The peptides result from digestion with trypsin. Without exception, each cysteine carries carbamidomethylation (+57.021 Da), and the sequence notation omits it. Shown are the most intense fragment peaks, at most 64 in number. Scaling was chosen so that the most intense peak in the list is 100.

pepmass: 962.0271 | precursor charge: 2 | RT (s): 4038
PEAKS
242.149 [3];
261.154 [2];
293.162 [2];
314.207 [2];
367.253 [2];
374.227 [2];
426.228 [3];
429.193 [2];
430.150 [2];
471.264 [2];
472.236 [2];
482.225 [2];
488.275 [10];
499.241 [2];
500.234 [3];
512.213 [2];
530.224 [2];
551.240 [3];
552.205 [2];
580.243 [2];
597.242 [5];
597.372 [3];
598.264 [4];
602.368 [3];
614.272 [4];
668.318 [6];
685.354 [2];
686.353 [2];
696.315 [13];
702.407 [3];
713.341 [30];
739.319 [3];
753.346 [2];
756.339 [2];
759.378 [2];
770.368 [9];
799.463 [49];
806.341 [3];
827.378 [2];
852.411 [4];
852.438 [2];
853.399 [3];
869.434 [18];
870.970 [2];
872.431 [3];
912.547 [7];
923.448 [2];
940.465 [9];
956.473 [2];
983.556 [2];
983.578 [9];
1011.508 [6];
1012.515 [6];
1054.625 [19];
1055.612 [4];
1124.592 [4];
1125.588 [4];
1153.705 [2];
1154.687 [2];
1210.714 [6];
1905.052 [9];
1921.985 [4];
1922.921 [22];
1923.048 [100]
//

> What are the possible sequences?
- ALGEENVGVAALPTINIGGK | confident

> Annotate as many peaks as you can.
b3 (242.149), y3 (261.154), int(LGEE) (429.193), y5-17 (471.264), a5 (472.236), b5-18 (482.225), y5 (488.275), b5 (500.234), b6-17 (597.242), b6 (614.272), a7 (685.354), b7-17 (696.315), y7 (702.407), b7 (713.341), b8-17 (753.346), b8 (770.368), y8 (799.463), b9-17 (852.411), b9 (869.434), y9 (912.547), b10-17 (923.448), b10 (940.465), y10 (983.578), b11 (1011.508), b11 iso1 (1012.515), y11 (1054.625), b12 (1124.592), b12 iso1 (1125.588), y12 (1153.705), y13 (1210.714), precursor (1923.048)

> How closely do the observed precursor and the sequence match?
Taking 962.0309 as the calculated m/z, the error equals -4.0 ppm.

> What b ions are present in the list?
b3, b5, b6, b7, b8, b9, b10, b11 and b12.

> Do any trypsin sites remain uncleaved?
No missed cleavages.

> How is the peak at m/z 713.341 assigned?
That's b7 at m/z 713.341, in other words the first 7 residues (ALGEENV), charge 1+.